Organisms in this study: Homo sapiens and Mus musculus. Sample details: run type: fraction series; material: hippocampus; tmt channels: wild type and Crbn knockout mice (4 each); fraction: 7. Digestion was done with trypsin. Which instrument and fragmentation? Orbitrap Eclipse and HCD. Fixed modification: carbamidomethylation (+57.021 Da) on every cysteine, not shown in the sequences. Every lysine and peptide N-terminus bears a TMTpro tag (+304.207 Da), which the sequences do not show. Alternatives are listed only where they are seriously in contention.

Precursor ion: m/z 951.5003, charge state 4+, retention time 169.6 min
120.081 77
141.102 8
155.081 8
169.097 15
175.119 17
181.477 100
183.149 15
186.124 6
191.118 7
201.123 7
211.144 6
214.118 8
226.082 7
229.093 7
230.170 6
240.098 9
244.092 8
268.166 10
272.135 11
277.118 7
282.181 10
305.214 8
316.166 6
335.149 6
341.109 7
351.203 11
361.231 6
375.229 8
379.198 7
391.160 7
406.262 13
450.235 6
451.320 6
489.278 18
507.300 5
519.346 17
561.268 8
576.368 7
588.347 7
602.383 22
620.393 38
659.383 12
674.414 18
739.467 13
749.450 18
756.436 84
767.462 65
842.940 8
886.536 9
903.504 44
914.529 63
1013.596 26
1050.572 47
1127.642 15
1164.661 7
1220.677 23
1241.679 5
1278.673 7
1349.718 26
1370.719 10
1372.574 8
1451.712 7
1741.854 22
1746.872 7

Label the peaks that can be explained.
175.119 [y1+ +R], 489.278 [y4+ +SLN], 588.347 [y5+ +V], 659.383 [y6+ +A], 756.436 [y7+ +P], 903.504 [y8+ +F], 1050.572 [y9+ +F], 1220.677 [y11+ +GL], 1349.718 [y12+ +E], 406.262 [b1+ +T], 519.346 [b2+ +L], 620.393 [b3+ +T], 767.462 [b4+ +F], 914.529 [b5+ +F], 1013.596 [b6+ +V], 1127.642 [b7+ +N], 1241.679 [b8+ +N], 1370.719 [b9+ +E], 272.135 [y2-NH3+], 602.383 [b3-H2O+], 749.450 [b4-H2O+], 739.467 [a4+], 886.536 [a5+], 141.102 [PA-CO internal], 155.081 [GP internal], 169.097 [PA internal], 183.149 [PI-CO internal], 186.124 [VN-CO internal], 201.123 [SL internal], 211.144 [PI internal], 214.118 [VN internal], 226.082 [NE-H2O internal], 229.093 [NN internal], 244.092 [NE internal], 268.166 [GPI internal], 277.118 [FE internal], 282.181 [PIA internal], 316.166 [FPA internal], 391.160 [FEN internal], 120.081 [imm F], 305.214 [tag ion]

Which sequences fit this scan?
TLTFFVNNEQQGPIAFENVEGLFFPAVSLNR
How sure: confident, 99%

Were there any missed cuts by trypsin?
No missed sites.

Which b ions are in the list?
b1, b2, b3, b4, b5, b6, b7, b8 and b9.

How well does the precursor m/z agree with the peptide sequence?
Calculated m/z 951.4996 implies an error of +0.8 ppm.

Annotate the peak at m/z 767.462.
The signal at m/z 767.462 corresponds to b4+, namely the first 4 residues (TLTF), charge 1+.